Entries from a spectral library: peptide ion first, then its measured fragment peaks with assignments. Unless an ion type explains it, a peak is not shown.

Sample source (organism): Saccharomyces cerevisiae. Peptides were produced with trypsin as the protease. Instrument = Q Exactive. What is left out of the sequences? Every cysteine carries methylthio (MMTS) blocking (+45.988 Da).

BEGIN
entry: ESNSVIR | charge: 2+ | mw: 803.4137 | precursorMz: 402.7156
m/z	Rel. Int.	assignment
60.0449	5.4	imm(S)
72.0812	83.8	imm(V)
84.0447	34.8	imm(E-H2O)
86.0967	95.2	imm(L/I)
87.0555	19.2	imm(N)
102.0549	26.4	a1
112.0867	6.7	imm(R-NH3)
158.0916	8.6	y1-NH3
175.1182	100.0	y1
189.0865	6.4	a2
199.0707	18.0	b2-H2O
288.2014	53.5	y2
387.2679	17.1	y3
474.3037	25.2	y4
588.3454	10.0	y5
END
Confidence in the match: high, 99%

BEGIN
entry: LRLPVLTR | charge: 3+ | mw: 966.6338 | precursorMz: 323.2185
m/z	Rel. Int.	assignment
70.0656	98.6	imm(P)
86.0968	46.1	imm(L/I)
158.0917	6.5	y1-NH3
175.1185	24.7	y1
187.1437	2.5	internal LT-CO
192.1413	3.2	b3(2+)
215.1381	2.1	internal LT
253.1650	10.7	b2-NH3
259.1390	6.5	y2-NH3
270.1915	25.9	b2
276.1660	25.5	y2
355.2807	13.4	a3
371.2369	6.5	y3-H2O
383.2751	100.0	b3
389.2495	89.2	y3
488.3183	11.0	y4
551.4028	11.9	a5
579.3964	14.1	b5
END
Confidence in the match: high, 99%

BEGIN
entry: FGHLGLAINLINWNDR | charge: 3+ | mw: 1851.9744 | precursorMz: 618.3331
m/z	Rel. Int.	assignment
159.0913	17.8	imm(W)
175.1191	34.8	y1
185.1282	3.7	internal LA
199.1801	18.4	internal LI-CO
200.1387	8.3	internal IN-CO
227.1748	6.3	internal LI
228.1335	20.3	internal IN
230.0769	24.0	internal ND
342.1555	5.9	b3
462.2582	4.1	b9(2+)
590.2681	28.2	y4
625.3481	5.0	b6
687.2837	13.9	y5-NH3
696.3844	45.8	b7
704.3101	100.0	y5
800.3712	6.2	y6-NH3
809.4641	15.7	b8
817.3937	51.4	y6
923.5110	38.2	b9
930.4740	4.9	y7
1036.5925	14.5	b10
1044.5272	13.6	y8
END
Confidence in the match: high, 99%

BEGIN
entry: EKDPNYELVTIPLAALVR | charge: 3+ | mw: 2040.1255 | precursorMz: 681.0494
m/z	Rel. Int.	assignment
173.1283	3.5	internal VT-CO
175.1186	6.4	y1
183.1128	4.4	internal VT-H2O
183.1489	10.4	internal IP-CO
187.1434	4.0	internal TI-CO
197.1286	2.4	internal TI-H2O
201.1230	5.0	internal VT
211.1440	5.4	internal IP
212.1028	1.4	internal PN
215.1389	2.5	internal TI
240.1329	4.6	b2-H2O
243.1339	1.2	internal EL
258.1451	1.1	b2
282.1803	3.3	internal PLA
293.1123	1.2	internal YE
341.1819	1.4	internal KDP
353.2190	4.0	internal PLAA
355.1595	2.7	b3-H2O
370.2439	12.2	y7(2+)
373.1717	2.8	b3
375.1677	1.0	internal PNY
458.3084	3.9	y4
466.3003	4.3	internal PLAAL
504.2094	2.7	internal PNYE
529.3448	17.4	y5
566.2596	1.2	b5-H2O
586.2841	2.1	b10-H2O(2+)
617.2905	2.7	internal PNYEL
642.4279	8.5	y6
716.3592	2.9	internal PNYELV
722.4572	2.7	y7-NH3
729.3234	2.7	b6-H2O
730.3095	1.1	b6-NH3
739.4810	100.0	y7
747.3337	2.6	b6
852.5605	5.8	y8
858.3635	5.8	b7-H2O
876.3723	6.0	b7
953.6111	14.3	y9
971.4403	4.5	b8-H2O
989.4515	6.5	b8
1052.6736	4.4	y10
1088.5219	1.4	b9
1171.5614	8.4	b10-H2O
1189.5695	2.5	b10
END
Confidence in the match: high, 99%

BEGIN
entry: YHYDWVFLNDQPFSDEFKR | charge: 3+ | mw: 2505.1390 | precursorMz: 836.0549
m/z	Rel. Int.	assignment
175.1180	21.6	y1
217.1321	6.3	y3-NH3(2+)
230.0765	4.6	internal ND
245.1276	5.0	internal PF
301.1280	36.6	b2
343.1595	5.8	internal LND
450.2832	6.0	y3
464.1882	5.0	b3
579.2150	6.3	b4
579.3204	6.0	y4
737.2977	5.1	a5
765.2955	15.7	b5
781.3814	23.8	y6
864.3640	43.8	b6
928.4423	16.2	y7
1011.4240	26.8	b7
1025.4965	100.0	y8
1124.5103	6.4	b8
1153.5620	7.5	y9
1382.6245	7.5	y11
END
Confidence in the match: high, 99%